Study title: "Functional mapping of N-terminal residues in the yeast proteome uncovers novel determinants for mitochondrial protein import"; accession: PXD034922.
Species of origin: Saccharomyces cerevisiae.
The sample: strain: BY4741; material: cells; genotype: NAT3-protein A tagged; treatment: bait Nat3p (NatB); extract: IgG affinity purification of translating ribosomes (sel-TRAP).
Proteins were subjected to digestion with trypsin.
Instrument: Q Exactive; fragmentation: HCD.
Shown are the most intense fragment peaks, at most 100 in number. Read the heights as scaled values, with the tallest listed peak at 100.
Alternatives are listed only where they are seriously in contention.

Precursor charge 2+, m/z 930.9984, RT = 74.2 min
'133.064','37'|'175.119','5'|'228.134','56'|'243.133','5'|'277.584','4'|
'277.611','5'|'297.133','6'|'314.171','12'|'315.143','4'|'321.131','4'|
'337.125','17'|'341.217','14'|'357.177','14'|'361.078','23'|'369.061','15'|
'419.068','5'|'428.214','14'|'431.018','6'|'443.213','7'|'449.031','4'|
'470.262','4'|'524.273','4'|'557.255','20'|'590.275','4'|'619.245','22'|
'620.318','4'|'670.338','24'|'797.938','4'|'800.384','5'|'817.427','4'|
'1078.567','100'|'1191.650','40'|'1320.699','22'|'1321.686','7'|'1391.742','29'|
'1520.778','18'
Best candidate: INIEAEIFPITTNVMR
Conf.: very strong
Could also be: none in contention
Chemical formula: C83H137N21O25S
Bond coverage: 8 of 15
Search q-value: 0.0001
Protein's organism: Saccharomyces cerevisiae
Peaks accounted for: 175.119 -> y1, 620.318 -> y5, 1078.567 -> y9, 1191.650 -> y10, 1320.699 -> y11, 1391.742 -> y12, 1520.778 -> y13, 817.427 -> y14^2, 228.134 -> b2, 341.217 -> b3, 470.262 -> b4, 670.338 -> b6, 524.273 -> b5-NH3, 243.133 -> internal IE, 314.171 -> internal IEA, 357.177 -> internal NIE, 428.214 -> internal NIEA, 443.213 -> internal IEAE